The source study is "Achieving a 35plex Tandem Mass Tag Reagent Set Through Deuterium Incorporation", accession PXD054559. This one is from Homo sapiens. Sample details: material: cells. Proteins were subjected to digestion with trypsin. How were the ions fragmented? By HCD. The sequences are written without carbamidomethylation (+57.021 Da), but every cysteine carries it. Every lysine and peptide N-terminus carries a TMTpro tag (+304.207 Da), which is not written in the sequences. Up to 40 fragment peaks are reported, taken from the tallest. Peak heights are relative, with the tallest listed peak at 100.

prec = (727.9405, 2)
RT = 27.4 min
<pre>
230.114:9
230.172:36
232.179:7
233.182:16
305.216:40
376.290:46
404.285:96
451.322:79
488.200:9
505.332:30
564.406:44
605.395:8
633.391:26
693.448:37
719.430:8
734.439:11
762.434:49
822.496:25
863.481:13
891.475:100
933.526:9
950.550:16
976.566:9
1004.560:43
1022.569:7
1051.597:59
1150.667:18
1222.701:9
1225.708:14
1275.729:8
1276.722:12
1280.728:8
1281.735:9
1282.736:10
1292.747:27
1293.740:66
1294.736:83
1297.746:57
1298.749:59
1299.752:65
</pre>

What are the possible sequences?
VTQEEIK [0.99]

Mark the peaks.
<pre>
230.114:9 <internal TQ>
230.172:36 <unknown>
232.179:7 <unknown>
233.182:16 <unknown>
305.216:40 <intact tag>
376.290:46 <a1>
404.285:96 <b1>
451.322:79 <y1>
488.200:9 <internal TQEE>
505.332:30 <b2>
564.406:44 <y2>
605.395:8 <a3>
633.391:26 <b3>
693.448:37 <y3>
719.430:8 <parent-NH3^2+>
734.439:11 <a4>
762.434:49 <b4>
822.496:25 <y4>
863.481:13 <a5>
891.475:100 <b5>
933.526:9 <y5-NH3>
950.550:16 <y5>
976.566:9 <a6>
1004.560:43 <b6>
1022.569:7 <unknown>
1051.597:59 <y6>
1150.667:18 <unknown>
1222.701:9 <unknown>
1225.708:14 <unknown>
1275.729:8 <unknown>
1276.722:12 <unknown>
1280.728:8 <unknown>
1281.735:9 <unknown>
1282.736:10 <unknown>
1292.747:27 <unknown>
1293.740:66 <unknown>
1294.736:83 <unknown>
1297.746:57 <unknown>
1298.749:59 <unknown>
1299.752:65 <unknown>
</pre>

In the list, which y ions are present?
y1, y2, y3, y4, y5 and y6.

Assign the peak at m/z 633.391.
m/z 633.391 = b3; the first 3 residues (VTQ), charge 1+.

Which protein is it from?
Histone deacetylase complex subunit SAP18 (SAP18, O00422), residues 7 to 13.

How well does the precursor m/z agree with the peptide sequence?
We calculate m/z 727.9391, so the error is +1.9 ppm.